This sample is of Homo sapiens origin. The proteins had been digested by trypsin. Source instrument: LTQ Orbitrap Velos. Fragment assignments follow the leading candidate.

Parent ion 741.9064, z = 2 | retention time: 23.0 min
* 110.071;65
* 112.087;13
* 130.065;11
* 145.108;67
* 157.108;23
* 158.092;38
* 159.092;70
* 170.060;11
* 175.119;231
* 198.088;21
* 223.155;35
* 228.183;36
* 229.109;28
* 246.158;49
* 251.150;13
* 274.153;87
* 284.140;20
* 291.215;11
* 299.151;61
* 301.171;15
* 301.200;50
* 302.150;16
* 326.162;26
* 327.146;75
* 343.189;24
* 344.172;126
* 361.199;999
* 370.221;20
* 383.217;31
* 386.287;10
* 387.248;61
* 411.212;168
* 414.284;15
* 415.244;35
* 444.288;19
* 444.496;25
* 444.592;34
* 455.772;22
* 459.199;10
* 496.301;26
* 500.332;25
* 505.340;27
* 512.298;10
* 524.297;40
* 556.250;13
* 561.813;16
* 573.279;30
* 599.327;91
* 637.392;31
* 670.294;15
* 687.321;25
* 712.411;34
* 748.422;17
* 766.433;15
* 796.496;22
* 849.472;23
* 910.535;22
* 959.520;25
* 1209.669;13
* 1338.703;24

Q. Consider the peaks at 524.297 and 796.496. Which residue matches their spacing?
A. Delta = 272.199; match: lysine (K) with an iTRAQ 4-plex tag (residue mass 272.197).

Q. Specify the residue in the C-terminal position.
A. Residue: arginine (R).

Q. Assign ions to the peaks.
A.
y1	175.119
y2	361.199
y4	573.279
y5	687.321
y6	959.520
y8	1209.669
b1	274.153
b2	411.212
b3	524.297
b4	796.496
b5	910.535
b5^2	455.772
b7^2	561.813
y1-H2O	157.108
y1-NH3	158.092
y2-H2O	343.189
y3-NH3	459.199
y4-NH3	556.250
y5-NH3	670.294
a1	246.158
a2	383.217
a3	496.301
HI-CO internal	223.155
HI internal	251.150
IK[+144.1021] internal	386.287
K[+144.1021]N internal	387.248
IK[+144.1021]N internal	500.332
K[+144.1021]NPD internal	599.327
HIK[+144.1021]N internal	637.392
imm(H)	110.071
imm(R-NH3)	112.087
imm(W)	159.092
whole tag	145.108

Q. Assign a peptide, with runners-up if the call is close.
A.
1. [+144.1021]-EHIK[+144.1021]NPDWR, probability 99%

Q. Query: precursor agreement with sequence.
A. With a calculated m/z of 741.9064, the error comes to 0.0 ppm.